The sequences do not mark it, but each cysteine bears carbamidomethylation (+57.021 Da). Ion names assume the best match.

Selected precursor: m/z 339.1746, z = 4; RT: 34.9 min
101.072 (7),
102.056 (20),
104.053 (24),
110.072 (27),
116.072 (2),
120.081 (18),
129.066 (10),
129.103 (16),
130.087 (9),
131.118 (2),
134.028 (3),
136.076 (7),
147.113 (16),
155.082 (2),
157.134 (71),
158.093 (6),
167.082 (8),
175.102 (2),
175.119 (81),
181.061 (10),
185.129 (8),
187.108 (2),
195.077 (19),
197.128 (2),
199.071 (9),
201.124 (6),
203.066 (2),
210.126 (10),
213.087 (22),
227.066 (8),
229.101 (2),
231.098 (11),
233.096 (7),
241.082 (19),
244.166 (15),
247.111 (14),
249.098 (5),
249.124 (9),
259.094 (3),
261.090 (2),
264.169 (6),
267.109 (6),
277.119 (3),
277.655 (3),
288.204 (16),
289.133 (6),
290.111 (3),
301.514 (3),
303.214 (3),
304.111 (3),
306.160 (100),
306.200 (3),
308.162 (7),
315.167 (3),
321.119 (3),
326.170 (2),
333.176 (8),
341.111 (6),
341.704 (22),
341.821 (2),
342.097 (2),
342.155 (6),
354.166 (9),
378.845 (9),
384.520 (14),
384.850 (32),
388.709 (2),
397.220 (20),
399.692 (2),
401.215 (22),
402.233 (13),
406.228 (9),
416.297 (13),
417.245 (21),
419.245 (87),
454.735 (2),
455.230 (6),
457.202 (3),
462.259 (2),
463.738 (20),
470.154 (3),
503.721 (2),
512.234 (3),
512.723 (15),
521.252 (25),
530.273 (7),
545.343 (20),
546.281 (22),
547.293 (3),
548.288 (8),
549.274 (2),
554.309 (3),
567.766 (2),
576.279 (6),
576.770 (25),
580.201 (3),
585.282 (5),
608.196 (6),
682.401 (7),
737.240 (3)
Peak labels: a2 at 157.134, immonium H at 110.072, y9-NH3++ at 576.770, y8++ at 521.252, y5++ at 341.704, y4 at 545.343, y6-H2O++ at 397.220, y7++ at 463.738, immonium E at 102.056, y1-H2O at 129.103, y1 at 147.113, y3 at 416.297, y1-NH3 at 130.087, y6++ at 406.228, b2 at 185.129, y5 at 682.401, immonium Q at 101.072, y9-H2O++ at 576.279, y4-H2O++ at 264.169, y7-NH3++ at 455.230, y9++ at 585.282, y2 at 303.214, y7-H2O++ at 454.735
Suggested sequence: AIQDDEHELRK (secure, 99%)
Elemental formula: C56H92N18O21
Theoretical neutral mass: 1352.6684 Da
Share of listed intensity explained: 31%
Bonds covered: 9 of 10
Observed mass: 1352.669 Da
Stretches of unproven order: A1-I2

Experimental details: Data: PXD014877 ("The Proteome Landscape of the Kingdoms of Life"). Conditions of this sample: organism: Gallus gallus; fraction: high-pH fraction 7. Peptides were produced with trypsin as the protease. Precursors were fragmented using HCD; instrument: Q Exactive.